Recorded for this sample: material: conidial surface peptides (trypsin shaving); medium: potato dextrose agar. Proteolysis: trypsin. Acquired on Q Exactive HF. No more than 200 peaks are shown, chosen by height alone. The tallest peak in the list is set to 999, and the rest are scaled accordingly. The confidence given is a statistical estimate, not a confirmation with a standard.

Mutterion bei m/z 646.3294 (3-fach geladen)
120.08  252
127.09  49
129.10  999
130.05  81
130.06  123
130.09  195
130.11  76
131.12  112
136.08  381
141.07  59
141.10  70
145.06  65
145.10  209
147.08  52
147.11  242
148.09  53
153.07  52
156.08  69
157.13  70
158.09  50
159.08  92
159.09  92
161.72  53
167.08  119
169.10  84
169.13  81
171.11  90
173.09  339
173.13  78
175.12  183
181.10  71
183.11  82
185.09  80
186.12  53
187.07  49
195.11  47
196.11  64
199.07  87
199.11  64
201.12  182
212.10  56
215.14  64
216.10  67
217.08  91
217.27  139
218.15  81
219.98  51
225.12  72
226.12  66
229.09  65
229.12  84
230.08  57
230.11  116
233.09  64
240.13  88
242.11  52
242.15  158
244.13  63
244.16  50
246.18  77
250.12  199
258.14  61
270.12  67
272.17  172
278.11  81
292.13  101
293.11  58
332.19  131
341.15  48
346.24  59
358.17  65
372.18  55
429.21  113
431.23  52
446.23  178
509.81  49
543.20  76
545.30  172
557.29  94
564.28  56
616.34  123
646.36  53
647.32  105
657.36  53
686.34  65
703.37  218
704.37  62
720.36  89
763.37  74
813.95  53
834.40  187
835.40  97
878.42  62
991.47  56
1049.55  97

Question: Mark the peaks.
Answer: 147.11 y1 +K, 218.15 y2 +A, 332.19 y3 +N, 446.23 y4 +N, 545.30 y5 +V, 616.34 y6 +A, 703.37 y7 +S, 278.11 b2 +NY, 763.37 b8, 834.40 b9 +A, 129.10 y1-H2O, 130.09 y1-NH3, 201.12 y2-NH3, 429.21 y4-NH3, 686.34 y7-NH3, 250.12 a2, 212.10 internal ASA-H2O, 216.10 internal SGA, 226.12 internal GVS-H2O, 230.11 internal ASA, 242.15 internal GAL, 244.13 internal GVS, 372.18 internal SAVN, 136.08 imm Y, 704.37 y7 M+1, 835.40 b9 M+1

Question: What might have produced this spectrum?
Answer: NYKGGVSGALDTASAVNNAK
Chance of being right: 99%

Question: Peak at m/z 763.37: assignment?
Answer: For m/z 763.37, the assignment is b8: the first 8 residues (NYKGGVSG), charge 1+.